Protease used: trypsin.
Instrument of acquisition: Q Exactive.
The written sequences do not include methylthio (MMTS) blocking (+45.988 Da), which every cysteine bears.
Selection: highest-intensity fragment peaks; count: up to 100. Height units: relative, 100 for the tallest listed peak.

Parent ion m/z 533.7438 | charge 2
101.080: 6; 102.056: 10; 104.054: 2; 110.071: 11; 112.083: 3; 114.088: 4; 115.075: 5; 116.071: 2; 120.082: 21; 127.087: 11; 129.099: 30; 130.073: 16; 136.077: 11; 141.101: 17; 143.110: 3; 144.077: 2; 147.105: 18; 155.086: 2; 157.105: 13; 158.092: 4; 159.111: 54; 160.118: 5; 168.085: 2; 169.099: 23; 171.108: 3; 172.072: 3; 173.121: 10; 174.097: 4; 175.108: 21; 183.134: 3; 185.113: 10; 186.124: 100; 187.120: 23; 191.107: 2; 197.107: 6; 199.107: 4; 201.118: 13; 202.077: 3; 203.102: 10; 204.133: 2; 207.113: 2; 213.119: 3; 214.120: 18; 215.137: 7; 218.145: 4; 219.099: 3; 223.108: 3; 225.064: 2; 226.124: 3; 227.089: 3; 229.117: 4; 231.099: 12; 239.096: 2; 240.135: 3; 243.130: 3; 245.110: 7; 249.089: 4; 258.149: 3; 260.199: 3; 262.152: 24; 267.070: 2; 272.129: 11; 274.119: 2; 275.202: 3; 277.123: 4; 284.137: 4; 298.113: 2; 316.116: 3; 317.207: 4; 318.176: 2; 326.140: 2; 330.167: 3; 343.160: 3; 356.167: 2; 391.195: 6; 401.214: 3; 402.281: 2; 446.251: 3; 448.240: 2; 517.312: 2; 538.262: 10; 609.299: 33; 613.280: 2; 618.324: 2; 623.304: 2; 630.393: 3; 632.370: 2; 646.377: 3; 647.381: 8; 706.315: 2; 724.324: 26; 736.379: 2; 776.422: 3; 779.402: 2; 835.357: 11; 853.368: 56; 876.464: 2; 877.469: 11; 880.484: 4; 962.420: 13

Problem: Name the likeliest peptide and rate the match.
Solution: NVEDAFESR (confidence 0.99)

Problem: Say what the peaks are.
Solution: y2 262.152; y3 391.195; y4 538.262; y5 609.299; y6 724.324; y7 853.368; b2 214.120; b3 343.160; y1-17 158.092; y6-18 706.315; y7-18 835.357; b3-17 326.140; a2 186.124; internal EDA 316.116; E immonium 102.056; F immonium 120.082

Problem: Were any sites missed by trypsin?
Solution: There are none.

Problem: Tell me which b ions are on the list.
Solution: b2 and b3.

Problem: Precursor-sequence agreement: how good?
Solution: m/z (calc) = 533.7436; error = +0.3 ppm.